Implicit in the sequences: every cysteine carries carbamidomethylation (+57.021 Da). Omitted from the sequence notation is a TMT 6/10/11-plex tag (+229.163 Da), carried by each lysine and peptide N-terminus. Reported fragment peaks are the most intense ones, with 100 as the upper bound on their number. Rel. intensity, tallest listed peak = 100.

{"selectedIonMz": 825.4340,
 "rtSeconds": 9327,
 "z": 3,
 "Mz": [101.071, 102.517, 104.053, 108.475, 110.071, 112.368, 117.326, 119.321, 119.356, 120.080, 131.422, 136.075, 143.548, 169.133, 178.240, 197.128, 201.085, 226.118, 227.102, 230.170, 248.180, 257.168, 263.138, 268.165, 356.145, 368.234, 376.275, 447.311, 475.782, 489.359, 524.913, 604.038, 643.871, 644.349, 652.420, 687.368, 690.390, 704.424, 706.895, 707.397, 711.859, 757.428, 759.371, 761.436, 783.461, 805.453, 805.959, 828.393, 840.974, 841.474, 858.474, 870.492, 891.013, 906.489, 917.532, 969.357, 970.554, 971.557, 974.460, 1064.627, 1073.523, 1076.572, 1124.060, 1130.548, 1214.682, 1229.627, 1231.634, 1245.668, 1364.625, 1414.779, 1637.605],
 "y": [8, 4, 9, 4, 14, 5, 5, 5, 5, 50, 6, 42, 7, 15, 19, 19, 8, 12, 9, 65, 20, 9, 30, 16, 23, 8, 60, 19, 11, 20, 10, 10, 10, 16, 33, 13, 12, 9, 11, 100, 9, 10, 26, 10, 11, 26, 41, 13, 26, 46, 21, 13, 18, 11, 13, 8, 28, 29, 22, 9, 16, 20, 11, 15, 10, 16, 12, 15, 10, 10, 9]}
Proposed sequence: GEDLDSQVGVIDFSMYLK
Conf.: 99%
Modified residues: only the fixed ones | Calculated monoisotopic mass: 2473.2816 Da | Mass error: -0.6 ppm | Cleavages seen: 11 of 17 | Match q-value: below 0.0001 | Residues whose order the peaks leave open: G1-L4, S6-Q7, I11-F13
Marked peaks: 101.07: Imm-Q | 104.05: Imm-M | 120.08: Imm-F | 136.08: Imm-Y | 230.17: whole tag | 376.28: y1+ | 489.36: y2+ | 644.35: b4+ | 652.42: y3+ | 759.37: b5+ | 783.46: y4+ | 828.39: b6-H2O+ | 870.49: y5+ | 974.46: b7+ | 1073.52: b8+ | 1130.55: b9+ | 1229.63: b10+ | 1245.67: y8+

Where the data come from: This sample is of Felis catus origin. enzyme=trypsin. The instrument in this experiment was Orbitrap Fusion Lumos.